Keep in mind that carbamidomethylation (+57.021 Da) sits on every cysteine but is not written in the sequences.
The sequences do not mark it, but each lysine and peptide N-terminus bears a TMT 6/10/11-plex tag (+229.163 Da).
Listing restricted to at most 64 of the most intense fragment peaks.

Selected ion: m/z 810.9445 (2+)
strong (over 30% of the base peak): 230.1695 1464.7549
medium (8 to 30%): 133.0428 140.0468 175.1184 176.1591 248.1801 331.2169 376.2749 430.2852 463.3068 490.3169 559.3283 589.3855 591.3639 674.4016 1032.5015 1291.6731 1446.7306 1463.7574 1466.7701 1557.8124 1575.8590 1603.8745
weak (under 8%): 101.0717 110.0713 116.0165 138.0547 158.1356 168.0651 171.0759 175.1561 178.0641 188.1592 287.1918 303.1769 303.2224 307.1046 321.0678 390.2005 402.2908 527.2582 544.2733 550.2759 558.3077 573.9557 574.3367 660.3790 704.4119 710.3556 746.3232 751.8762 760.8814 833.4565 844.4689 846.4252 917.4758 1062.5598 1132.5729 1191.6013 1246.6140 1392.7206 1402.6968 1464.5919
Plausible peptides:
1) TVETQEDVNK, very high
PTMs: only the fixed ones
Mass error: -1.7 ppm
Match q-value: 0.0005
Measured neutral mass: 1619.874 Da
Residues whose order the peaks leave open: none
Assignments:
376.2749	y1 +K
490.3169	y2 +N
589.3855	y3 +V
704.4119	y4 +D
833.4565	y5 +E
1062.5598	y7 +TQ
1191.6013	y8 +E
331.2169	b1 +T
430.2852	b2 +V
559.3283	b3 +E
660.3790	b4 +T
917.4758	b6 +QE
1032.5015	b7 +D
303.2224	a1
402.2908	a2
101.0717	immonium Q
230.1695	intact tag

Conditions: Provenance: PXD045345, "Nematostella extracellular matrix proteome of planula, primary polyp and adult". The sample material stems from Nematostella vectensis. Recorded for this sample: material: decellularized mesoglea (extracellular matrix). Proteins were cut into peptides with trypsin. Acquired on Q Exactive.